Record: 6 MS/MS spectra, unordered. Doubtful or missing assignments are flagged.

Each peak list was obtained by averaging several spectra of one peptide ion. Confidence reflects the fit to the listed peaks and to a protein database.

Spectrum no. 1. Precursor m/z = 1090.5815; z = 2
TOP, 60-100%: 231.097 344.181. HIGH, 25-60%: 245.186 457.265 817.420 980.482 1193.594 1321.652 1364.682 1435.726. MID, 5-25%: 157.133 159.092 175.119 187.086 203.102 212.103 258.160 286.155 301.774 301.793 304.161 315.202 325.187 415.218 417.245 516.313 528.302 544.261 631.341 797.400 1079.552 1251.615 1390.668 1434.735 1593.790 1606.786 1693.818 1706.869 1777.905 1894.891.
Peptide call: TEIIAETGAGQHGVASALASALL (90%)
Theoretical neutral mass: 2179.1485 Da
Peaks accounted for: 203.102 a2; 231.097 b2; 245.186 y2; 344.181 b3; 415.218 int IAET; 457.265 b4; 528.302 b5; 797.400 b17(2+); 1364.682 b14; 1435.726 b15; 1593.790 b17; 1706.869 b18; 1777.905 b19

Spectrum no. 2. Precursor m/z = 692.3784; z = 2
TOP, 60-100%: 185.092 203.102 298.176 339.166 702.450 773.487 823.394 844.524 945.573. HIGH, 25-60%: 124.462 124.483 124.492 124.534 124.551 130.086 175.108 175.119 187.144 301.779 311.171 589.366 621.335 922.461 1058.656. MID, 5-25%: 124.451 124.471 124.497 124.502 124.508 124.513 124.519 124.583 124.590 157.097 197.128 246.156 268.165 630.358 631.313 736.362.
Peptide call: TTLT(ph)AAITTVLAK (50%)
Peaks accounted for: 130.086 y1-17; 175.108 a2; 185.092 b2-18; 203.102 b2; 298.176 b3-18

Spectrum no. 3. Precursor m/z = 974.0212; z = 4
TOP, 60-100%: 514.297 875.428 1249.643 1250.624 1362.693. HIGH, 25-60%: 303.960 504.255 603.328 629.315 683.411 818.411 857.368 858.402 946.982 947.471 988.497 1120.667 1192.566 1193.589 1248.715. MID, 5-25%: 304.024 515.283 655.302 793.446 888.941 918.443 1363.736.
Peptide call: TIVNVRPVQIQGGDDSNVIGAIGGAVLGGFLGNTVGGGTGR (90%)
Theoretical neutral mass: 3892.0555 Da
Peaks accounted for: 504.255 y6; 603.328 y7; 683.411 b6; 818.411 y9; 858.402 y10-17; 875.428 y10; 888.941 b17-17(2+); 946.982 b18(2+); 947.471 b18(2+) iso1; 988.497 y11; 1120.667 b10; 1192.566 y13; 1193.589 y13 iso1; 1248.715 b11; 1249.643 y14; 1362.693 y15

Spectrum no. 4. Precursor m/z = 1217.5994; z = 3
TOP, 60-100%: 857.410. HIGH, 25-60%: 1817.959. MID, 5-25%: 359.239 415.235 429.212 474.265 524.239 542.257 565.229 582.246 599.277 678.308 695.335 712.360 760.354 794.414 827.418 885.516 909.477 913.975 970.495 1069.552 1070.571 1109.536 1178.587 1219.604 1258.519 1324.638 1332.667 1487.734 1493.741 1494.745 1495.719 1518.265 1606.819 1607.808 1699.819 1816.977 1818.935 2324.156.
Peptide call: TANQDSPLMGEAISGASGFPILGLDVWEHAYYLK (60%)
Peaks accounted for: 794.414 y6; 1109.536 y8; 1493.741 y12; 1494.745 y12 iso1; 1606.819 y13; 1607.808 y13 iso1; 1816.977 y15; 1817.959 y15 iso1; 1818.935 y15 iso2

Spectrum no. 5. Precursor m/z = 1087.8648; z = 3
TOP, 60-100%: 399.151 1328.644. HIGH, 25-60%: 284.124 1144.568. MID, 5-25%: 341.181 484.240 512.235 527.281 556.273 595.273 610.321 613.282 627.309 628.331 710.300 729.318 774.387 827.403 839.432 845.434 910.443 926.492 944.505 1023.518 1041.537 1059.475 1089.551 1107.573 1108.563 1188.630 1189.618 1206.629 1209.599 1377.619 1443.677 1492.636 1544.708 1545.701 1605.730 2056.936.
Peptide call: TGSITSVQAVYVPADDLTDPSPATTFAHLDAT (90%)
Theoretical neutral mass: 3260.5725 Da
Peaks accounted for: 284.124 int PAD; 341.181 b4-18; 399.151 int PADD; 512.235 int PADDL; 556.273 y5; 613.282 int PADDLT; 627.309 y6; 628.331 b7-18; 774.387 b8; 845.434 b9; 926.492 b10-18; 944.505 b10; 1089.551 b11-18; 1107.573 b11; 1108.563 b11 iso1; 1144.568 y11; 1188.630 b12-18; 1189.618 b12-17; 1206.629 b12; 1328.644 y13; 1443.677 y14; 1544.708 y15

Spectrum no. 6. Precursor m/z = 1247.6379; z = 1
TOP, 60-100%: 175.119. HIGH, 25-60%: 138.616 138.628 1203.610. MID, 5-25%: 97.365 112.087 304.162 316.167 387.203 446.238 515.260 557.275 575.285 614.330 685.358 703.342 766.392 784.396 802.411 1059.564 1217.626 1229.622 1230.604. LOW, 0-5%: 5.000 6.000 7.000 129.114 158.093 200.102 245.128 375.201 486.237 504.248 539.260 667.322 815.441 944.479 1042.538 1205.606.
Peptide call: STPFAAQVAAER (99%)
Theoretical neutral mass: 1246.6306 Da
Peaks accounted for: 112.087 Imm-R-17; 129.114 Imm-R; 175.119 y1; 200.102 int AQ; 245.128 int PF; 304.162 y2; 316.167 int PFA; 375.201 y3; 387.203 int PFAA; 446.238 y4; 504.248 b5; 515.260 int PFAAQ; 557.275 b6-18; 575.285 b6; 614.330 int PFAAQV; 703.342 b7; 784.396 b8-18; 802.411 b8; 815.441 y8; 944.479 b10; 1042.538 y10-17; 1059.564 y10; 1229.622 prec-18; 1230.604 prec-17

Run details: The sample was taken from Escherichia coli. Precursors were fragmented using HCD.